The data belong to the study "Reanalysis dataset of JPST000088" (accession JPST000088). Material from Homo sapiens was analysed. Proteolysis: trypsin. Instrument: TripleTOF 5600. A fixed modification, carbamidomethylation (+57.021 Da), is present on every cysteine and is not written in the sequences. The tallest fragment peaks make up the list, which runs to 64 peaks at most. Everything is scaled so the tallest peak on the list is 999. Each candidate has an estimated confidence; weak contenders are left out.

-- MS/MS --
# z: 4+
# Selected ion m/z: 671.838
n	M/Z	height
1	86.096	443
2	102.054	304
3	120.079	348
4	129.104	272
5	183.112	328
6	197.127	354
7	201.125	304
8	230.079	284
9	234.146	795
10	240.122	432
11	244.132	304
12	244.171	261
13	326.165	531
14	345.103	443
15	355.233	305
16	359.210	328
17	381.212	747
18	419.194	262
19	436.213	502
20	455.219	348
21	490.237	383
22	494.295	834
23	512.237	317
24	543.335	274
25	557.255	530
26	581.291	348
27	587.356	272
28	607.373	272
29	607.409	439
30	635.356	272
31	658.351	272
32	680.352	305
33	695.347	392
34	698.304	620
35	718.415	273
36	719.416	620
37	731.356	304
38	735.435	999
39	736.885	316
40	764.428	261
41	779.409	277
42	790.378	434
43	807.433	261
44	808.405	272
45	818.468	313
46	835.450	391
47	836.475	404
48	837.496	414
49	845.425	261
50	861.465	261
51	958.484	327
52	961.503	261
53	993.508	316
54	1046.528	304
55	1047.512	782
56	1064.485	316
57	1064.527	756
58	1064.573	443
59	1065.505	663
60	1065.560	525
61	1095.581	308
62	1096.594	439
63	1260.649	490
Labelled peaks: 86.096 immonium L/I, 102.054 immonium E, 120.079 immonium F, 230.079 b2, 234.146 y2, 345.103 b3, 355.233 QIL internal, 381.212 y3, 494.295 y4, 557.255 b5, 581.291 b10 2+, 607.373 y5, 695.347 b12 2+, 718.415 y6-NH3, 735.435 y6, 790.378 b7-NH3, 818.468 y7-H2O, 836.475 y7, 1064.527 b9, 1095.581 y10, 1260.649 b11
Proposed peptide: DNDVLLHWAPVEEAGDSTQILFSK (0.99)
Mods: none | Calculated mass: 2683.3130 Da | Matched intensity: 39% | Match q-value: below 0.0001 | Protein: TBC1 domain family member 17 (TBC1D17, Q9HA65) | Taxon: Homo sapiens | Observed mass: 2683.323 Da | Order not fixed by the main ion series: D1-N2, V4-L5, L6-A9, E13-A14, G15-S17, S23-K24